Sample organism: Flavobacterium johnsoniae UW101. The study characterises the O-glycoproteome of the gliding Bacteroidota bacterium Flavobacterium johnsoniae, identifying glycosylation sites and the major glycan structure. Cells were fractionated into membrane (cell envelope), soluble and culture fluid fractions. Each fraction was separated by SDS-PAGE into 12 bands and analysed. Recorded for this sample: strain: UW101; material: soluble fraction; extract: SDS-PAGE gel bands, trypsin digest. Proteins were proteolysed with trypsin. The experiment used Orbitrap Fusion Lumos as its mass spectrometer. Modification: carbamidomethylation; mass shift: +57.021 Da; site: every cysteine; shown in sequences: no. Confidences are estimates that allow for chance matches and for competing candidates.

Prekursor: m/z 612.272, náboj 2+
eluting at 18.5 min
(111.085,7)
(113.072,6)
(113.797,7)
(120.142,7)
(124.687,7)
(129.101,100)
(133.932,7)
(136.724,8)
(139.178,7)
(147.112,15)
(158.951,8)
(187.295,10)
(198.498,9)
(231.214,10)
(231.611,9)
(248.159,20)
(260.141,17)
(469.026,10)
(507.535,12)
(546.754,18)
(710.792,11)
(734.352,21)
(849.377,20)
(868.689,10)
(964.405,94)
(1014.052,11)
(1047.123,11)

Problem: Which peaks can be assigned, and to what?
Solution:
147.112  y1
248.159  y2
734.352  y6
849.377  y7
964.405  y8
546.754  y9++
260.141  b2
129.101  y1-H2O

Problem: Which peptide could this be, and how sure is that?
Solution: MKDDVEEETK [99%]

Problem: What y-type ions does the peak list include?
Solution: y1, y2, y6, y7, y8 and y9.